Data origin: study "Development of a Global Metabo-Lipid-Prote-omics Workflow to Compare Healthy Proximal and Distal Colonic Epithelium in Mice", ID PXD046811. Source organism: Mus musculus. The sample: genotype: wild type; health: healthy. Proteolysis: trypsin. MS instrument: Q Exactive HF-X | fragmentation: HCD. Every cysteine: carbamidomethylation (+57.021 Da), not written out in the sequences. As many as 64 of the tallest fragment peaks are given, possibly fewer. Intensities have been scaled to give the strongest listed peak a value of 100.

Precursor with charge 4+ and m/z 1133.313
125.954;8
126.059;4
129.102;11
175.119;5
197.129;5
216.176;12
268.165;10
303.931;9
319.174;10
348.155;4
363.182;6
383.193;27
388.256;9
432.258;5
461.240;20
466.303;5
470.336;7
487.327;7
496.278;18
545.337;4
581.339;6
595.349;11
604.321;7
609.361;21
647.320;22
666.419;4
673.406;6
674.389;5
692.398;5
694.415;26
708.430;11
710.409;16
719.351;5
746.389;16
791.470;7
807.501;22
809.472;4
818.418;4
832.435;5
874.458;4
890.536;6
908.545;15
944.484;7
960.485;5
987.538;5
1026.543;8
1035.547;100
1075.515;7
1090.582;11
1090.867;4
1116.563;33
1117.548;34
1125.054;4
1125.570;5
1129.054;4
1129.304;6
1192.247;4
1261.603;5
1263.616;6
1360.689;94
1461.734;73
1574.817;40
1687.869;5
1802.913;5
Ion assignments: 1075.515: y9; 604.321: y5; 581.339: b5-H2O; 363.182: y3; 1129.304: p-NH3⁴⁺ iso1; 719.351: y6; 1261.603: y10; 175.119: y1; 832.435: y7; 960.485: y8; 1129.054: p-NH3⁴⁺
Possible identities:
1. KIEDLGAAMEEALILDNKYTEHSTVGLAQQWDQLDQLGMR (tentative, 60%)
Observed mass: 4529.223 Da